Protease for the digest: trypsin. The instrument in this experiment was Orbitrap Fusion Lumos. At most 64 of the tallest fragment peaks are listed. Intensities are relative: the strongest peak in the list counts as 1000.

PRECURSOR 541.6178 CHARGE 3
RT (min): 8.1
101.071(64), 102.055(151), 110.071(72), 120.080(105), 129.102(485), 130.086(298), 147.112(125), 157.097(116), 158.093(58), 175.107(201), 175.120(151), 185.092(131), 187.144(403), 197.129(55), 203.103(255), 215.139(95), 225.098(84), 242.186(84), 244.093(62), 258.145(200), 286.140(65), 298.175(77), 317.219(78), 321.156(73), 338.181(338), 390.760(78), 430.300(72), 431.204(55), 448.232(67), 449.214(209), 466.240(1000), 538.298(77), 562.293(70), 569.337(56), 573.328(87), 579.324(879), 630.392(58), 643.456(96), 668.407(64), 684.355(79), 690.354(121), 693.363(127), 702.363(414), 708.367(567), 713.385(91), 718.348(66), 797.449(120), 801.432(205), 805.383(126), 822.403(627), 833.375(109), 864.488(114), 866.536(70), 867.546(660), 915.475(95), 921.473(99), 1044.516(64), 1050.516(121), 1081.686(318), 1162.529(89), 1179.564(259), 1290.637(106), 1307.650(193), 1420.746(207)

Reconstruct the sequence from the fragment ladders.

In neutral form, the 3+ precursor at m/z 541.6178 has a mass of 1621.832 Da.

With water plus a proton (19.018) as the starting point, the y ladder from the C-terminus reads:
y1 175.120: +156.102 = R
y2 338.181: +163.061 = Y
y3 466.240: +128.059 = Q
y4 579.324: +113.084 = L/I
y5 708.367: +129.043 = E
y6 822.403: +114.036 = N
y7 921.473: +99.070 = V
y8 1050.516: +129.043 = E
y9 1179.564: +129.048 = E
y10 1307.650: +128.086 = K
y11 1420.746: +113.096 = L/I
MH+ minus the last y ion: 202.09 = a mass that would fit A + M, or T + T

Starting from a proton (1.007), the b series reads from the N-terminus:
b2 203.103: +202.096 = a mass that would fit A + M, or T + T
b? 573.328: +370.225 = a gap, left open
b? 702.363: +129.035 = E
b? 801.432: +99.069 = V
b? 915.475: +114.043 = N
b? 1044.516: +129.041 = E

From these steps alone: [202.096]LKEEVNELQYR. I and L are not distinguished.

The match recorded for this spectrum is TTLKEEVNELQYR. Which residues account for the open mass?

202.096 = TT (calculated 202.095)
Its calculated mass is 1621.831 Da, and the precursor gives 1621.832.

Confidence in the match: high
Assigned peaks: y1 +R = 175.120 | y2 +Y = 338.181 | y3 +Q = 466.240 | y4 +L = 579.324 | y5 +E = 708.367 | y6 +N = 822.403 | y7 +V = 921.473 | y8 +E = 1050.516 | y9 +E = 1179.564 | y10 +K = 1307.650 | y11 +L = 1420.746 | b2 +TT = 203.103 | b5 +LKE = 573.328 | b6 +E = 702.363 | b7 +V = 801.432 | b8 +N = 915.475 | b9 +E = 1044.516 | y1-17 = 158.093 | y2-17 = 321.156 | y3-18 = 448.232 | y3-17 = 449.214 | y4-17 = 562.293 | y5-18 = 690.354 | y6-17 = 805.383 | y9-17 = 1162.529 | y10-17 = 1290.637 | b2-18 = 185.092 | b3-18 = 298.175 | b6-18 = 684.355 | a2 = 175.107 | internal-TL-28 = 187.144 | internal-TL-18 = 197.129 | internal-TL = 215.139 | internal-LK = 242.186 | internal-NE = 244.093 | internal-KE = 258.145 | Imm-Q = 101.071 | Imm-E = 102.055